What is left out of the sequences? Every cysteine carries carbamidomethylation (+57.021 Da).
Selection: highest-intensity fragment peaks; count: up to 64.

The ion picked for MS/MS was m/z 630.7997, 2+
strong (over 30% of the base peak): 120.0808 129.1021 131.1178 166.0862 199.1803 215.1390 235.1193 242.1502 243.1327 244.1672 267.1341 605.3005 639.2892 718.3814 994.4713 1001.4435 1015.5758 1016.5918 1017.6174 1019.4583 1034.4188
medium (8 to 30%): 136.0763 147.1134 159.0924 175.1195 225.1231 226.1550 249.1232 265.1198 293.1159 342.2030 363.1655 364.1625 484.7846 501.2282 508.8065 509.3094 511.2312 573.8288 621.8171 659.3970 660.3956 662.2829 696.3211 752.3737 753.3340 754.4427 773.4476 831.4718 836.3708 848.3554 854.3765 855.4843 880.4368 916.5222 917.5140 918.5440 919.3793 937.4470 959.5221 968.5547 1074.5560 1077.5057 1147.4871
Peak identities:
immonium W: 159.0924
y1: 175.1195
a2: 199.1803
b3: 342.2030
y6: 848.3554
y8: 1034.4188
First choice: ILDAWEENDR
How sure: probable, 90%
Modifications: none | Intensity explained: 9% | Cleavages seen: 4 of 9 | Neutral mass: 1259.585 Da | Stretches of unproven order: W5-D9

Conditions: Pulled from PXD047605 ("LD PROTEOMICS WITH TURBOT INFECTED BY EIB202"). Sample organism: Scophthalmus maximus. Experimental condition: material: liver lipid droplets; time: 48 hours post-injection; treatment: PBS injection (control). Digestion enzyme: trypsin. MS/MS on Q Exactive HF, fragmentation by HCD.